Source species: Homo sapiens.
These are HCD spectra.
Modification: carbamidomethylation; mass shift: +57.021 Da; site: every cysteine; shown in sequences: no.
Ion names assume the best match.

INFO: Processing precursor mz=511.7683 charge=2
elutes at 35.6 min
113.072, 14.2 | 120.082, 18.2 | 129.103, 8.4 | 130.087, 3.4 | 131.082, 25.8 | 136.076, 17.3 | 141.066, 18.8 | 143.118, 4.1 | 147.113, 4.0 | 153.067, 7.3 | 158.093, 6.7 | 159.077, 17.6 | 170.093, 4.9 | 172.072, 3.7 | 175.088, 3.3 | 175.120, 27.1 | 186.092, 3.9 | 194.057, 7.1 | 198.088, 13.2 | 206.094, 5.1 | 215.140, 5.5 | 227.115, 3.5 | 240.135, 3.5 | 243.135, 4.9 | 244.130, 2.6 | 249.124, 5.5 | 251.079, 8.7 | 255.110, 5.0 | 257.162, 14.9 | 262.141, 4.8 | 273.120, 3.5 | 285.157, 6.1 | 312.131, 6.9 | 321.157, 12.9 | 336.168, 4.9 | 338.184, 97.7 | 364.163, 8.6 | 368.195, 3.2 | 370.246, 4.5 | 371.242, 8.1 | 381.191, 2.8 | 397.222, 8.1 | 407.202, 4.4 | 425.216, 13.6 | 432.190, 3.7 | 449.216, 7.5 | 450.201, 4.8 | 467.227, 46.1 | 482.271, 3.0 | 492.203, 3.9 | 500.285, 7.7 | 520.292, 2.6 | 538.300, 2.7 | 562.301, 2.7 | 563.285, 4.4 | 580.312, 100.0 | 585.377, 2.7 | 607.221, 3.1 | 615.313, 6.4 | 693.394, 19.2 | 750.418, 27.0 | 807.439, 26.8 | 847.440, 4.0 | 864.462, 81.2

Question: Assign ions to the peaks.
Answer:
| m/z | ion |
|---|---|
| 175.12 | y1 +R |
| 338.18 | y2 +Y |
| 467.23 | y3 +E |
| 580.31 | y4 +L |
| 693.39 | y5 +L |
| 750.42 | y6 +G |
| 807.44 | y7 +G |
| 864.46 | y8 +G |
| 159.08 | b2 +GT |
| 273.12 | b4 +GG |
| 158.09 | y1-NH3 |
| 321.16 | y2-NH3 |
| 449.22 | y3-H2O |
| 450.20 | y3-NH3 |
| 562.30 | y4-H2O |
| 563.29 | y4-NH3 |
| 847.44 | y8-NH3 |
| 141.07 | b2-H2O |
| 198.09 | b3-H2O |
| 255.11 | b4-H2O |
| 312.13 | b5-H2O |
| 425.22 | b6-H2O |
| 538.30 | b7-H2O |
| 131.08 | a2 |
| 172.07 | internal-GGG |
| 215.14 | internal-LE-CO |
| 243.14 | internal-LE |
| 285.16 | internal-GGGL |
| 136.08 | imm. Y |

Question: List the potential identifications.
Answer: GTGGGLLEYR
Est. probability: 99%

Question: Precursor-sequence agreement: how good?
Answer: Calculated m/z 511.7669 implies an error of +2.7 ppm.

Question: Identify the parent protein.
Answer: Acyl-coenzyme A thioesterase 1 (ACOT1, Q86TX2), residues 165 to 174; the same sequence is also encoded elsewhere (other genes: 1).